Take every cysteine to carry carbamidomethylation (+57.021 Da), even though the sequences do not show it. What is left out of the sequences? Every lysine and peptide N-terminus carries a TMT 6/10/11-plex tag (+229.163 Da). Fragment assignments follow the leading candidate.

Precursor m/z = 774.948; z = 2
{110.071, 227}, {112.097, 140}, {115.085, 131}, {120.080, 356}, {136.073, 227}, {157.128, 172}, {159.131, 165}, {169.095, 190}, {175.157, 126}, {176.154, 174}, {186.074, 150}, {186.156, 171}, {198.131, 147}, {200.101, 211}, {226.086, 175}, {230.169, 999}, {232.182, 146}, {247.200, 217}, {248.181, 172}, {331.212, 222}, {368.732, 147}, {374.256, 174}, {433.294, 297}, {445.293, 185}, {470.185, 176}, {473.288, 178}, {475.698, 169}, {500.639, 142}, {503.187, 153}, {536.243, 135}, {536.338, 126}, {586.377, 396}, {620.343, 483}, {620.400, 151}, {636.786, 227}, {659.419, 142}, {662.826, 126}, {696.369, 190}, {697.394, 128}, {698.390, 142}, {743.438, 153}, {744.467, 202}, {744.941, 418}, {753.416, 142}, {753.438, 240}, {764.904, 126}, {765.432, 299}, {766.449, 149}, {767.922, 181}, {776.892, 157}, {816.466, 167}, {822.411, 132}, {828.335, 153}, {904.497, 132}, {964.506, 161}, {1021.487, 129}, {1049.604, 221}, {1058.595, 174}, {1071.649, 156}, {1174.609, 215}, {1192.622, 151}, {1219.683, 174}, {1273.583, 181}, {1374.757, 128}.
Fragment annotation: tag ion (230.169), b1 (331.212), a2 (374.256), a3 (445.293), b3 (473.288), b4 (586.377), y3 (620.343), precursor-NH3(2+) (766.449), b6 (816.466), b8 (1058.595)
Best hit: TAAITELEDK
Reliability: 98%
Formula: C62[13C]8H119N13[15N]2O23
Theoretical neutral mass: 1547.8812 Da
Explained intensity: 25%
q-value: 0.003
Protein match: ABC transporter, multidrug resistance associated protein (HaLaN_19807, A0A699ZUG8)
Residues: 622-631
Specificity: one end was not made by the enzyme
Order taken from the database: T5-E6, D9-K10

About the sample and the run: Recorded for this sample: organism: Haematococcus pluvialis; material: extracellular vesicles from culture medium; treatment: high light (350 µmol/m2/s) and sodium acetate (45 mM) stress; extract: exosome protein extraction kit, tryptic peptides; method: TMT labelling, HPLC fractionation, LC-MS/MS. The peptides come from proteins digested with trypsin.